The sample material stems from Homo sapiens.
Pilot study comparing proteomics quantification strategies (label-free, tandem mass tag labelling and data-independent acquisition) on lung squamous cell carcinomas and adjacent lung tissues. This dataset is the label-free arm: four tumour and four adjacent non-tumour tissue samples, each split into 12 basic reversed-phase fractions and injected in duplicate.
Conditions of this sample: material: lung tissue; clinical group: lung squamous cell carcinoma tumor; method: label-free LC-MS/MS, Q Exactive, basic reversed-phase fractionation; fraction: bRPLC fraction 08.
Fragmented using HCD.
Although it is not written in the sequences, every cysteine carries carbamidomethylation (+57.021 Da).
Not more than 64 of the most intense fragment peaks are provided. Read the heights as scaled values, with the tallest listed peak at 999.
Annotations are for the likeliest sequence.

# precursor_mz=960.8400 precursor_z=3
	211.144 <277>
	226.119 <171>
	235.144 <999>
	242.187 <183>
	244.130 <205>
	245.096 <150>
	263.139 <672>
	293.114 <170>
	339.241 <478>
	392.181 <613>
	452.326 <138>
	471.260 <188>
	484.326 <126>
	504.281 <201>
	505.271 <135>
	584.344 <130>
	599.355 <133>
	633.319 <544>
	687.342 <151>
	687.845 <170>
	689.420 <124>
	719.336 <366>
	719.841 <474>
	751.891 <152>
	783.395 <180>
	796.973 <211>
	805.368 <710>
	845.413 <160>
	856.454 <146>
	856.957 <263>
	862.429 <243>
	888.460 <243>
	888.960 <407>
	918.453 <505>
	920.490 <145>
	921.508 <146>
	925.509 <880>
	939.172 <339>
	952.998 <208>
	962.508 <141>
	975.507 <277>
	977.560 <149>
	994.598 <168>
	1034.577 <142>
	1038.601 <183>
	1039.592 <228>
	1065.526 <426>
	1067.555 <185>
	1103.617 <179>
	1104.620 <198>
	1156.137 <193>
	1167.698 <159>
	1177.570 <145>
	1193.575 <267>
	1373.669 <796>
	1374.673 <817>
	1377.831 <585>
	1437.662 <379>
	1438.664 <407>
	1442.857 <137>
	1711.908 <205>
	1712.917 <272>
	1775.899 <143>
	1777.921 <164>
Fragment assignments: 235.144 a2; 244.130 y4-NH3^2+; 263.139 b2; 339.241 internal LKP; 392.181 b3; 504.281 y4; 505.271 b4; 633.319 y5; 687.342 y12-CH4SO^2+; 687.845 y12-CH4SO^2+ 13C; 719.336 y12^2+; 719.841 y12^2+ 13C; 783.395 y13^2+; 805.368 y7; 918.453 y8; 1065.526 y9; 1067.555 y18^2+; 1193.575 y10; 1373.669 y12-CH4SO; 1374.673 y12-CH4SO 13C; 1437.662 y12; 1438.664 y12 13C
Candidate: VYELNKELKPTKPM[Oxidation]QFLGDEETVR [high, 90%]
PTMs: oxidation on M14 | Formula: C128H206N32O41S | Precursor error: +8.4 ppm | Share of listed intensity explained: 52% | Bonds covered: 12 of 23 | Organism: Homo sapiens | Neutral mass: 2879.498 Da | Order not shown by the fragments: V1-Y2, N5-K6, E7-T11, P13-M14, G18-D19, E21-R24